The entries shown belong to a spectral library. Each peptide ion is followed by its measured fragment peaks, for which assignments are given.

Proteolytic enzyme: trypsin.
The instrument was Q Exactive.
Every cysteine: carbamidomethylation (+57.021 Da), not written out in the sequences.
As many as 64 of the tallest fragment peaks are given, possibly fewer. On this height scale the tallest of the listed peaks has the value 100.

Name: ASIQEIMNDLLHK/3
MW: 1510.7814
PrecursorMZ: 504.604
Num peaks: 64
101.071 23 immonium Q
104.054 44 immonium M
110.072 100 immonium H
113.071 13
120.081 92
129.103 19 y1-H2O
130.086 13 y1-NH3
131.118 14
136.076 7
141.066 4 b2-H2O
147.113 17 y1
156.077 11
159.077 18 b2
159.091 7
173.129 48
183.115 4
187.145 6
195.077 5
199.181 31
201.124 12
210.026 35
212.102 5
213.088 5
215.139 16
217.137 6
227.176 21
230.114 11
233.165 7
240.099 8
242.150 20
251.150 14
254.150 12 b3-H2O
258.109 29
261.156 25
266.162 29 y2-H2O
279.172 40
284.172 53 y2
285.135 6
343.163 5 internal NDL
354.165 8
361.118 8 internal MND
371.194 12 internal IQE
397.255 17 y3
418.995 15
435.731 4 y7++
442.349 7
456.243 4 internal NDLL
474.200 7 internal IMND
510.342 15 y4
601.184 4
611.813 4 y10-H2O++
625.366 15 y5
636.267 5
652.312 4
714.286 4
739.408 27 y6
826.371 4
853.428 6 y7-NH3
870.452 48 y7
983.540 8 y8
984.528 8
1112.557 6
1223.612 5 y10-NH3
1447.976 5
Confidence in the match: secure, 99%